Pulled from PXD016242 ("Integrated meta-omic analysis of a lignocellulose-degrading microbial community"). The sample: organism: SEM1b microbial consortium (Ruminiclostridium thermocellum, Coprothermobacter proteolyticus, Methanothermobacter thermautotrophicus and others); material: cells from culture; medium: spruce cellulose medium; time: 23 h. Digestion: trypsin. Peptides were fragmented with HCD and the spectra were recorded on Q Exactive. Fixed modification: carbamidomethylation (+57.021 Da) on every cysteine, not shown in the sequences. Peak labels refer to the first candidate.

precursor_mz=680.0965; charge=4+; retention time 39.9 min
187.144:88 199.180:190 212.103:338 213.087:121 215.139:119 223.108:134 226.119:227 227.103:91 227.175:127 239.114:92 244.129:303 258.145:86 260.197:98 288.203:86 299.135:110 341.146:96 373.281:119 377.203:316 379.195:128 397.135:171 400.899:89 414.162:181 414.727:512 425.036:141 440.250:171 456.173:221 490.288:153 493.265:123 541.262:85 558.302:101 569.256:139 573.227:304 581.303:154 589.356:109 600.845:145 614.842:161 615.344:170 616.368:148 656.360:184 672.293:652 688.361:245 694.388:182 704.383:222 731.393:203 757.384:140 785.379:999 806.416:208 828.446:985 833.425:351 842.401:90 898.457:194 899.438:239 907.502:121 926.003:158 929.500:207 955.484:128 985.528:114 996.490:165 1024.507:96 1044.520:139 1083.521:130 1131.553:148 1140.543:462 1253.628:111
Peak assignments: 260.20 [y2 +LK], 373.28 [y3 +L], 187.14 [y3++], 616.37 [y5 +QD], 731.39 [y6 +D], 828.45 [y7 +P], 414.73 [y7++], 1044.52 [y9 +DT], 1131.55 [y10 +S], 244.13 [b2 +KD], 440.25 [b4 +PV], 558.30 [b9++], 614.84 [b10++ +I], 688.36 [b11++ +M(+15.99)], 226.12 [b2-H2O], 227.10 [b2-NH3], 299.14 [internal PNS], 341.15 [internal PDQ], 414.16 [internal PNSD], 456.17 [internal PDQD], 569.26 [internal PDQDL], 615.34 [b10++ iso1]
Leading candidate: KDPVKLTM(+15.99)WIM(+15.99)PNSDTPDQDLLK
Certainty: confident, 99%
Runners-up: none
Elemental formula: C119H193N29O39S2 | Mass error: +4.3 ppm | Explained intensity: 36% | Bond coverage: 12 of 22 | Protein: Extracellular solute-binding protein family 1 (Cthe_1020, A3DE73) | Species: Acetivibrio thermocellus